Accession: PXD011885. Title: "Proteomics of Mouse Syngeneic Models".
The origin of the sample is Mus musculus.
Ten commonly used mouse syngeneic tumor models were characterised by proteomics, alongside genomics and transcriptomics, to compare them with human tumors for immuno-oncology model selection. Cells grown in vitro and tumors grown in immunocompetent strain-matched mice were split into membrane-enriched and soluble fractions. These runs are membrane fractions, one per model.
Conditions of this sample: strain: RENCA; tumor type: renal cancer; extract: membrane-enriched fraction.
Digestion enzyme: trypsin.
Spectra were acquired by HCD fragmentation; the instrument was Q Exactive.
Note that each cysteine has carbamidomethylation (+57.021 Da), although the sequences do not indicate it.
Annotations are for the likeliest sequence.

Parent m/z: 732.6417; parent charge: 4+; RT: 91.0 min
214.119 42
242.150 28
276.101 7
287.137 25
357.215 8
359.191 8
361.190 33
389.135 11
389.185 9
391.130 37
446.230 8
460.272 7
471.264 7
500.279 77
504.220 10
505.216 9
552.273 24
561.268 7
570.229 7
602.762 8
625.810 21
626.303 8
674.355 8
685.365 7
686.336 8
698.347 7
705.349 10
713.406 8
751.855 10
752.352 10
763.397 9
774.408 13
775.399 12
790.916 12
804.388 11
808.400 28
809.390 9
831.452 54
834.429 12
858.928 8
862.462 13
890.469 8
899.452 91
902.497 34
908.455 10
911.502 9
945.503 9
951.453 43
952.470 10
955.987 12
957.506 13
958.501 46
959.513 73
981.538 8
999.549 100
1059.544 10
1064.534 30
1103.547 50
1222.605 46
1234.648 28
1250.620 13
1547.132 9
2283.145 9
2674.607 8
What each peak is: 831.452 (y8+), 902.497 (y9+ +A), 999.549 (y10+ +P), 500.279 (y10++), 276.101 (b3+ +MSG), 389.185 (b4+ +I), 1250.620 (b12+), 625.810 (b12++), 751.855 (b14++ +HD), 808.400 (b15++ +I), 908.455 (b17++ +VT), 357.215 (y3-H2O+), 981.538 (y10-H2O+), 899.452 (b17-H2O++), 955.987 (b18-H2O++), 361.190 (a4+), 287.137 (int. ATN), 570.229 (int. PGYHD), 752.352 (b14++ iso1)
Proposed sequence: MSGIVTSTRPGYHDIVTIPAGATNIEVK
Match confidence: fairly confident
Mods: none
Molecular formula: C128H211N35O41S
Precursor mass error: +5.3 ppm
Share of listed intensity explained: 42%
Protein: A disintegrin and metalloproteinase with thrombospondin motifs 1 (Adamts1, P97857)
Position in protein: 728-755
Neutral mass: 2926.538 Da
Residues the ladder does not order: M1-G3, V5-Y12, H13-D14, V16-T17, G21-K28